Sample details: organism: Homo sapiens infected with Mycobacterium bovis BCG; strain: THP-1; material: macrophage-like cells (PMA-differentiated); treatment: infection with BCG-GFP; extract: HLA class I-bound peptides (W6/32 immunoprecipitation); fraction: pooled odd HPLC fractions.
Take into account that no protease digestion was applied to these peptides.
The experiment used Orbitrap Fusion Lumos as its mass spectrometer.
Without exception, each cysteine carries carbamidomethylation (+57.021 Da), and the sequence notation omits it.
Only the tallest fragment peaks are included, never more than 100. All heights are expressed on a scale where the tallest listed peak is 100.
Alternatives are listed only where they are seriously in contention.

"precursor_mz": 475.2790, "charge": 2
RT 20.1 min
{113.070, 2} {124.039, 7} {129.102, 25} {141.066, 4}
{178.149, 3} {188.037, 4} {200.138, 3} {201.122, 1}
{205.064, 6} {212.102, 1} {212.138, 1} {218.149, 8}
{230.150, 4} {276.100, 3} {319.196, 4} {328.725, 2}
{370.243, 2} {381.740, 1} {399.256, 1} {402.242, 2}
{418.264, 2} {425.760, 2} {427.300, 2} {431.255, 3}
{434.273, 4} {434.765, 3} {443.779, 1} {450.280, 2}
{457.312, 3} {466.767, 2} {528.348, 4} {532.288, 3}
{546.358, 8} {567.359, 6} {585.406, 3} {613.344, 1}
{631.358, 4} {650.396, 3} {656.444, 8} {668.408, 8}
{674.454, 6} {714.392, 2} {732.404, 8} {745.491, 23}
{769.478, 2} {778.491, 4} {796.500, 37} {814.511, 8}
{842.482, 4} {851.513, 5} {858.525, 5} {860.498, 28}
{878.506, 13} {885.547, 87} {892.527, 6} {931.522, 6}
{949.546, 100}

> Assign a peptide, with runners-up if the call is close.
- GM[Oxidation]AKKVTKA 0.99

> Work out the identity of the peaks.
ion	m/z
p+	949.546
b8-CH4SO+	796.500
b8+	860.498
y7+	745.491
y2+	218.149
b7-CH4SO+	668.408
b7+	732.404
y6-H2O+	656.444
y5+	546.358
b6-CH4SO+	567.359
y6+	674.454
y8+	892.527
b2+	205.064
b2-CH4SO+	141.066
b8-H2O+	842.482
b6+	631.358
y3+	319.196
y5-H2O+	528.348
int. KKVT	457.312
b3+	276.100
y2-H2O+	200.138
b5+	532.288
b7-H2O+	714.392
y4+	418.264
int. AKKV	427.300
y6-H2O++	328.725
p-NH3++	466.767
b3-CH4SO+	212.102
b6-H2O+	613.344
y2-NH3+	201.122

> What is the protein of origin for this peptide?
Histone H1.10 (H1-10, Q92522, Homo sapiens), residues 16 to 24.

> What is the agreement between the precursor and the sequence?
Referenced to the computed m/z of 475.2786, the error is +0.9 ppm.

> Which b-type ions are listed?
b2, b3, b5, b6, b7 and b8.